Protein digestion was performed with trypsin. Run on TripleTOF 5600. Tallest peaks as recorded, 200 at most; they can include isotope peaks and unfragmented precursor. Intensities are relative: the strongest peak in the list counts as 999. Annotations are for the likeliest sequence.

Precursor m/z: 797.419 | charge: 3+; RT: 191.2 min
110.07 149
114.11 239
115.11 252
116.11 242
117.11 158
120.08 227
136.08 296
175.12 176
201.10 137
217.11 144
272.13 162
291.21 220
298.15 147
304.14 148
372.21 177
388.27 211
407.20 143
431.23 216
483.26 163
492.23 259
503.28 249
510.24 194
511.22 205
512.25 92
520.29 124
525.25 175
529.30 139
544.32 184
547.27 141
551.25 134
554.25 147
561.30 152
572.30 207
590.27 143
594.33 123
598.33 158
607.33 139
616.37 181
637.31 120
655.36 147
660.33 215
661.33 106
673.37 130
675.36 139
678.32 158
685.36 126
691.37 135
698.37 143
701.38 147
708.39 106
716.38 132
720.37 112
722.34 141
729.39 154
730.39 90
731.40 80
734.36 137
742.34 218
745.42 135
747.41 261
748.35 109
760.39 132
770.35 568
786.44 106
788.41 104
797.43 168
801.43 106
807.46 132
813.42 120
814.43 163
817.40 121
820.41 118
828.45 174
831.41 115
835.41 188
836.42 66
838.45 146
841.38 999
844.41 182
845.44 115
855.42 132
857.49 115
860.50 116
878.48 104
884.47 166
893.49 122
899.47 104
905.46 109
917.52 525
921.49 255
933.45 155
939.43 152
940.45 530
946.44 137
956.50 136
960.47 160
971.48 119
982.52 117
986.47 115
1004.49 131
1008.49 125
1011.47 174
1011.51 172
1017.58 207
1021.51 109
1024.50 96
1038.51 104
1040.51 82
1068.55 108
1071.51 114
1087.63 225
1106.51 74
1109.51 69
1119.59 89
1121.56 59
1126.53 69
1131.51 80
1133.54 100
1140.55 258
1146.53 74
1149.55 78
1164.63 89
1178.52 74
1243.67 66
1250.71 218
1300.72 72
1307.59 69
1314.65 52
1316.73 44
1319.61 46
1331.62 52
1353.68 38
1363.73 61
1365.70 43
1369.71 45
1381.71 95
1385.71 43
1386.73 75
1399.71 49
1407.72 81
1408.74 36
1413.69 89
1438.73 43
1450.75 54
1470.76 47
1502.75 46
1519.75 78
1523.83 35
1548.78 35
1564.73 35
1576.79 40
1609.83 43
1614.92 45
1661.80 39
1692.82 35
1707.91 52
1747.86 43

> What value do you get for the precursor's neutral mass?
Applying (m/z − 1.00728) × 3 yields 2389.235 Da.

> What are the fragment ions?
mz,ion
841.38,b6
770.35,b5
940.45,b7
917.52,y8
136.08,imm. Y
747.41,y6
492.23,b3-H2O
1140.55,b9
115.11,tag reporter
503.28,y4
116.11,tag reporter
114.11,tag reporter
1087.63,y10
1250.71,y11
431.23,internal-PYAV
511.22,internal-YSPY
510.24,b3
544.32,y10(2+)
616.37,y5
1011.51,b8
272.13,y2-NH3
117.11,tag reporter
860.50,y7
1450.75,y13

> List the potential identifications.
[iTRAQ4plex]-DYSPYAVAEYAVGLMLTLNR (0.90)

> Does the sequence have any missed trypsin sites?
Count: 0.

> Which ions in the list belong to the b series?
b3, b5, b6, b7, b8 and b9.